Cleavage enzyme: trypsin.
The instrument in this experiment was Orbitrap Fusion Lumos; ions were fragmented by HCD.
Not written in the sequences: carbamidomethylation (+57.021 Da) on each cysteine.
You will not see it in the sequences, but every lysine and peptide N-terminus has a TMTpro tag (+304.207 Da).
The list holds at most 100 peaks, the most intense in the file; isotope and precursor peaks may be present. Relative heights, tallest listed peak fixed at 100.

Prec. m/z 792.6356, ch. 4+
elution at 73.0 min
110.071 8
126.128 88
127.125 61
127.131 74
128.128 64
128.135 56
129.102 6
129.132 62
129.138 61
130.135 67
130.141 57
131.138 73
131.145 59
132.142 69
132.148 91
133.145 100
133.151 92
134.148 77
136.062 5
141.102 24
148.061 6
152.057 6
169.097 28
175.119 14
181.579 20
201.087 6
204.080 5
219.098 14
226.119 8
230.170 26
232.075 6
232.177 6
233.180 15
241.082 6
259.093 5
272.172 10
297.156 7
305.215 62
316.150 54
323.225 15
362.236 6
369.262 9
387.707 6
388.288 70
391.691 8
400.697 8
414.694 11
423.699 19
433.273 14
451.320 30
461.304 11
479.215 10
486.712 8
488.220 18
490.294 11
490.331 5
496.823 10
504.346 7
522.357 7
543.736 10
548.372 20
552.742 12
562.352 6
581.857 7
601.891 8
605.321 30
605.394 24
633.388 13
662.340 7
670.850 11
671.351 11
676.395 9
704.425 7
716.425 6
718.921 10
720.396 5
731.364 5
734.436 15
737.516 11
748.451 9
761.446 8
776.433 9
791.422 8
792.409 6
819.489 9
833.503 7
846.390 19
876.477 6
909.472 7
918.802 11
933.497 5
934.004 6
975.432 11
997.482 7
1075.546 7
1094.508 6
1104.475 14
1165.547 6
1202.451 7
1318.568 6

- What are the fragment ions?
  y1 +E 148.061, y2 +A 219.098, y3 +P 316.150, y4 +K 748.451, y5 +A 819.489, b1 +G 362.236, b2 +A 433.273, b3 +G 490.294, b4 +D 605.321, b5 +G 662.340, b9 1202.451, y2-H2O 201.087, b6-H3PO4 731.364, b7-H3PO4 846.390, b8-H3PO4 975.432, b9-H3PO4 1104.475, b11-H3PO4 1318.568, b15-H3PO4²⁺ 997.482, internal EAK 633.388, internal DGKA 676.395, internal VDGK 704.425, tag ion 305.215, reporter 126.128, reporter 127.125, reporter 127.131, reporter 128.128, reporter 128.135, reporter 129.132, reporter 129.138, reporter 130.135, reporter 130.141, reporter 131.138, reporter 131.145, reporter 132.142, reporter 132.148, reporter 133.145, reporter 133.151, reporter 134.148

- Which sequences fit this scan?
  GAGDGS[+79.9663]DEEVDGKADGAEAKPAE
ID confidence: near certain

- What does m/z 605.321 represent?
  The ion b4 gives the peak at m/z 605.321; it corresponds to the first 4 residues (GAGD), charge 1+.

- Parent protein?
  Myosin-9 (MYH9, P35579), residues 1938 to 1960.

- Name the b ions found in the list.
  b1, b2, b3, b4, b5 and b9.